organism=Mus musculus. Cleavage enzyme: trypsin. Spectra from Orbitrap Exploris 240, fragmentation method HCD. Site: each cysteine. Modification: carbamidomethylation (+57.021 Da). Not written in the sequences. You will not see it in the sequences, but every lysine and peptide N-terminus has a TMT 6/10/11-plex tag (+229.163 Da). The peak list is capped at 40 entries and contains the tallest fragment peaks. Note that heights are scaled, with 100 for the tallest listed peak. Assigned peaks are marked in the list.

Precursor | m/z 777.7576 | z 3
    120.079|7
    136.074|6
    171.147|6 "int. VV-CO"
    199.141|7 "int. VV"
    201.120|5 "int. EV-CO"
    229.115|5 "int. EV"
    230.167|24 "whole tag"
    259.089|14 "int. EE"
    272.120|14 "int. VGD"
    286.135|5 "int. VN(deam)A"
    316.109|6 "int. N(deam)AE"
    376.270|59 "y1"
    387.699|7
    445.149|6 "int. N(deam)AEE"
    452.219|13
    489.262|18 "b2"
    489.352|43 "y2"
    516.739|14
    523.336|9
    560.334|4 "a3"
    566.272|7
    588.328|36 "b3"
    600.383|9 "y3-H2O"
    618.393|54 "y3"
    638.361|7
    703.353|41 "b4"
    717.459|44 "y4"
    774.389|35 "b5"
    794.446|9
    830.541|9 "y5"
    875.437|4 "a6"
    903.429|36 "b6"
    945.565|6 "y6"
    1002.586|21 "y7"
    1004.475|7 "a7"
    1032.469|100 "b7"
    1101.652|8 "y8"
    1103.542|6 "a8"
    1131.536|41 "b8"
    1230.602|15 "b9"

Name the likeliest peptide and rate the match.
MQVN(deam)AEEVVVGDLVEIK, 0.99